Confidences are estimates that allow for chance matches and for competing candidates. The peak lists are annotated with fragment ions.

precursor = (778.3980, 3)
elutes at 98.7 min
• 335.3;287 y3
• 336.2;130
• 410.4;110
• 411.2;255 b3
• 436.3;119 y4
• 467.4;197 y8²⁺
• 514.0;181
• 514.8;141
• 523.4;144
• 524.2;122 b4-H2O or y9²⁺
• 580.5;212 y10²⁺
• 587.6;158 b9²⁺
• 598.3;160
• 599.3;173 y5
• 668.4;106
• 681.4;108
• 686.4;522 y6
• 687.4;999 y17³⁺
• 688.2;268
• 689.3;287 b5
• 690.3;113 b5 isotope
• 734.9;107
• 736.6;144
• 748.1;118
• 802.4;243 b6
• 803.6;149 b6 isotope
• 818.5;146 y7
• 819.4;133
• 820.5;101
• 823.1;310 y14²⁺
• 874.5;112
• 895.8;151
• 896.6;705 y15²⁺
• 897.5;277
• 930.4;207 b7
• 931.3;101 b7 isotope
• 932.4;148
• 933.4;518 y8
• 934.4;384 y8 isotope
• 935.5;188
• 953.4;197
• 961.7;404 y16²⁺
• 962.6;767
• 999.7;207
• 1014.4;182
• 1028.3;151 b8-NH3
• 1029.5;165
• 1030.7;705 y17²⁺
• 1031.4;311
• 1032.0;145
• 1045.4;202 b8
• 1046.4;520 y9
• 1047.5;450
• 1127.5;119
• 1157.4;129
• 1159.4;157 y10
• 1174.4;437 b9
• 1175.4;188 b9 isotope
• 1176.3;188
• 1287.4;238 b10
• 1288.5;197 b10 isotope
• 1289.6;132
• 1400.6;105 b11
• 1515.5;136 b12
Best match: C[+57.0215]LHMFLQDEIIDK[+4.0251]SYTPSK[+4.0251]
Confidence: 0.99
Mods: carbamidomethylation on C1, a SILAC label on K13 and a SILAC label on K19
Calculated mass: 2332.1683 Da
Mass error: +1.7 ppm
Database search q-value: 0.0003
Protein: Sorting nexin-3 (SNX3, O60493)
Neutral mass: 2332.172 Da
Stretches of unproven order: C1-L2, P17-K19

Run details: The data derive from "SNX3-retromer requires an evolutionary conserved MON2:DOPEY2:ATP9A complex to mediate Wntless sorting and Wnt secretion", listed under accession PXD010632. Sample source (organism): Homo sapiens. Digest: trypsin. Fragmentation: CID; instrument: LTQ Orbitrap Velos. Fragments were measured at unit resolution, so match them within 0.5 m/z.